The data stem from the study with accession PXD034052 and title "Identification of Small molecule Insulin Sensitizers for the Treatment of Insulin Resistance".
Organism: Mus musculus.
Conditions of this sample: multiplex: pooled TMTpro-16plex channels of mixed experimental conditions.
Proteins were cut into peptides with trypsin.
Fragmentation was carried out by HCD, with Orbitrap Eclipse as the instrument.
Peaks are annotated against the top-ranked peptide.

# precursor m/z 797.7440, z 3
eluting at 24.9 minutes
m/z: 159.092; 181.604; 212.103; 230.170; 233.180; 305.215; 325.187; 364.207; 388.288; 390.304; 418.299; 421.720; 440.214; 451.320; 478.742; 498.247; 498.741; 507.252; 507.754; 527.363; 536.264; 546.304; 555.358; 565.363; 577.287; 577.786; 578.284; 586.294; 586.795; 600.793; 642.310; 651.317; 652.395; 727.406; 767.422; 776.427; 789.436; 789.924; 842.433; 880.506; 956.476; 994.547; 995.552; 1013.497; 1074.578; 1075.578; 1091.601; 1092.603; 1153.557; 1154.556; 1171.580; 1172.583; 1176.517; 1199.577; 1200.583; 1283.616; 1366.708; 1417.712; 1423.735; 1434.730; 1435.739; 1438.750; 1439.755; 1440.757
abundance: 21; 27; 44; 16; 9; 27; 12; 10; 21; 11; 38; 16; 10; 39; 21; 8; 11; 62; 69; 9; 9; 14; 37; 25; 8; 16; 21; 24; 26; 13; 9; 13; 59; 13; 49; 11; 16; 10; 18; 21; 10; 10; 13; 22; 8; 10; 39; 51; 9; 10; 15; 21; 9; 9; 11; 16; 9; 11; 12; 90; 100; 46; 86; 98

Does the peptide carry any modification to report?
Yes. What should be reported: a TMTpro tag on the N-terminus and a TMTpro tag on K16.

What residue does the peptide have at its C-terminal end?
The residue is lysine (K).

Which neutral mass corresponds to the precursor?
2390.210 Da = 3 × (m/z − 1.00728).

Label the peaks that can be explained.
  159.092 immonium W
  212.103 int PN
  305.215 whole tag
  325.187 int PNL
  364.207 b4++
  390.304 a1+
  418.299 b1+
  421.720 b5++
  440.214 int PNLD
  451.320 y1+
  478.742 b6++
  498.247 b7-H2O++
  498.741 b7-NH3++
  507.252 b7++
  507.754 b7++ M+1
  527.363 a2+
  546.304 y7++
  555.358 b2+
  565.363 y2+
  652.395 y3+
  727.406 b4+
  767.422 y4+
  842.433 b5+
  880.506 y5+
  956.476 b6+
  994.547 y6+
  1013.497 b7+
  1074.578 y7-NH3+
  1075.578 y7-NH3+ M+1
  1091.601 y7+
  1092.603 y7+ M+1
  1171.580 a8+
  1172.583 a8+ M+1
  1199.577 b8+
  1200.583 b8+ M+1
  1435.739 y10+

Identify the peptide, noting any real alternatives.
(+304.21)-LHGDDNGWTPNLDSNK(+304.21)
Chance of being right: 99%

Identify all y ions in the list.
y1, y2, y3, y4, y5, y6, y7 and y10.

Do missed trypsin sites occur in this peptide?
No, none.